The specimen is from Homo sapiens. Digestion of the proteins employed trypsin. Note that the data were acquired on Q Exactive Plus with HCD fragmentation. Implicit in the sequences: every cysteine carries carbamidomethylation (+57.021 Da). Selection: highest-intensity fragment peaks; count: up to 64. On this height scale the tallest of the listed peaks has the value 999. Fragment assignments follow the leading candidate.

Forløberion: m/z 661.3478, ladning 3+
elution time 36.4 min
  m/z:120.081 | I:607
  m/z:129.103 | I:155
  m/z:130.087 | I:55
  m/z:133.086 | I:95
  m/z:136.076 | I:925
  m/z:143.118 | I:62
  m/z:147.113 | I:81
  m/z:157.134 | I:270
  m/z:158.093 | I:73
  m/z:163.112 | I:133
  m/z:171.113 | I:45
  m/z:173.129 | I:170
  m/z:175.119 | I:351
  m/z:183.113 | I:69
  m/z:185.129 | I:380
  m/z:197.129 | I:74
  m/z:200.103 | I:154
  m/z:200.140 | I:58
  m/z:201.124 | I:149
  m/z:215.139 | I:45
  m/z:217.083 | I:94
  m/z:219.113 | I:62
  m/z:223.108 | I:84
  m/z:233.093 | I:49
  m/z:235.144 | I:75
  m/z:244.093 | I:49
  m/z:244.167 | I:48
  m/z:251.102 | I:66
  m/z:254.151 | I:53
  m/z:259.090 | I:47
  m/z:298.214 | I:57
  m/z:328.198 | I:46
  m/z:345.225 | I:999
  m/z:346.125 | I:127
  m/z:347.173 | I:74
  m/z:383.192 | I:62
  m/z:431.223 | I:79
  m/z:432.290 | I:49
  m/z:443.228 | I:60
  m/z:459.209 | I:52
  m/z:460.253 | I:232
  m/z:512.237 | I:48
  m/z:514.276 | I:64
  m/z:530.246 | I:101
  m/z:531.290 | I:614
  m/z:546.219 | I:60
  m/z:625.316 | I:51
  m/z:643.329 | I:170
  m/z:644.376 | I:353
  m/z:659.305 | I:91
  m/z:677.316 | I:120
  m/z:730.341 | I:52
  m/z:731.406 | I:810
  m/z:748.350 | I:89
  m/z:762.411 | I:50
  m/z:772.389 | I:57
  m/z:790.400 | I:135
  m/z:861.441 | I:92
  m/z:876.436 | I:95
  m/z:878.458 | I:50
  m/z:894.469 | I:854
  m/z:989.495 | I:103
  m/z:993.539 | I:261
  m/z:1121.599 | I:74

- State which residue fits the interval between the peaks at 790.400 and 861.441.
  The residue mass of alanine (A) is 71.037, which matches the gap of 71.041.

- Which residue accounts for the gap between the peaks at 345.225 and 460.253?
  The distance between the peaks is 115.028, which fits the residue mass of aspartate (D), 115.027.

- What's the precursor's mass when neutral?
  Result 1981.022 Da; calc: (m/z − 1.00728) × 3.

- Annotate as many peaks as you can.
  175.119	y1
345.225	y3
460.253	y4
531.290	y5
644.376	y6
731.406	y7
894.469	y8
993.539	y9
1121.599	y10
185.129	b2
298.214	b3
643.329	b6
790.400	b7
861.441	b8
989.495	b9
158.093	y1-17
328.198	y3-17
443.228	y4-17
625.316	b6-18
772.389	b7-18
157.134	a2
143.118	int. GI-28
171.113	int. GI
173.129	int. LS-28
183.113	int. LS-18
200.103	int. AQ
201.124	int. LS
217.083	int. SE
219.113	int. FA
223.108	int. YS-28
233.093	int. YS-18
244.093	int. ADG
251.102	int. YS
346.125	int. SEE
347.173	int. FAQ
459.209	int. LSEE
120.081	imm(F)
136.076	imm(Y)

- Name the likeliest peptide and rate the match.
  - IALSEEFAQVYSLADGIR	99%

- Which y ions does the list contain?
  y1, y3, y4, y5, y6, y7, y8, y9 and y10.